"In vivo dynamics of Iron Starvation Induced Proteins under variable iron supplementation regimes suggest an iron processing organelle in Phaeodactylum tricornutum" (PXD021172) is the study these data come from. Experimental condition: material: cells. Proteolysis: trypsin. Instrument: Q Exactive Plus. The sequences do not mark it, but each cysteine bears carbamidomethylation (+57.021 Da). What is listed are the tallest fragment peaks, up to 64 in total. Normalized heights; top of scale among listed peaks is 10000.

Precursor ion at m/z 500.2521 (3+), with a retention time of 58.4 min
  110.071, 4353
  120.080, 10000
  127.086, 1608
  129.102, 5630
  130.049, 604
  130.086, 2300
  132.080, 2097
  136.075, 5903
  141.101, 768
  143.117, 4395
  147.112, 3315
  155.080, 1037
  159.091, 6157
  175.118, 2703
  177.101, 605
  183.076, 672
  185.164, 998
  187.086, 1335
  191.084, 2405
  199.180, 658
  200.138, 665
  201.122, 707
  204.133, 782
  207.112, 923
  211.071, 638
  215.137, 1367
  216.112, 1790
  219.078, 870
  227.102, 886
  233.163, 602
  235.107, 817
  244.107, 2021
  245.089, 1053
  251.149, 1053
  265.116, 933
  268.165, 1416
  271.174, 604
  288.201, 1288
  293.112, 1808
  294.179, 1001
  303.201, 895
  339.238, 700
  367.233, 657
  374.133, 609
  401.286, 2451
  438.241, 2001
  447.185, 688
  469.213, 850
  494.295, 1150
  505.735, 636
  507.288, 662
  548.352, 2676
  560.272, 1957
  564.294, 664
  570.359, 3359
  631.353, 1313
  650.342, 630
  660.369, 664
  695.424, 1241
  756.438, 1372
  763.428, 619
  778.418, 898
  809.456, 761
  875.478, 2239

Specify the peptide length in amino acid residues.
Residue count: 12.

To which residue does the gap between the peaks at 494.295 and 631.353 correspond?
The gap amounts to 137.058; the matching residue is histidine (H) at residue mass 137.059.

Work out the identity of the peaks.
147.11 [y(1)]; 294.18 [y(2)]; 204.13 [y(3)^2+]; 494.30 [y(4)]; 631.35 [y(5)]; 778.42 [y(6)]; 875.48 [y(7)]; 438.24 [y(7)^2+]; 219.08 [b(2)]; 129.10 [y(1)-H2O]; 130.09 [y(1)-NH3]; 155.08 [b(2)-CH4SO]; 447.19 [b(4)-CH4SO]; 560.27 [b(5)-CH4SO]; 191.08 [a(2)]; 469.21 [int(PFHS)]; 110.07 [imm(H)]; 120.08 [imm(F)]; 136.08 [imm(Y)]

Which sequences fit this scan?
M(+15.99)AYELPFHSLFK (prob. 0.99)

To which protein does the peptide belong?
Uncharacterized protein (PTTT1_LOCUS2466, A0A8J9X2L6), residues 115 to 126.

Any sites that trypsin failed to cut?
None were missed.

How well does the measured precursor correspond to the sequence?
m/z calculated: 500.2515. Resulting error: +1.2 ppm.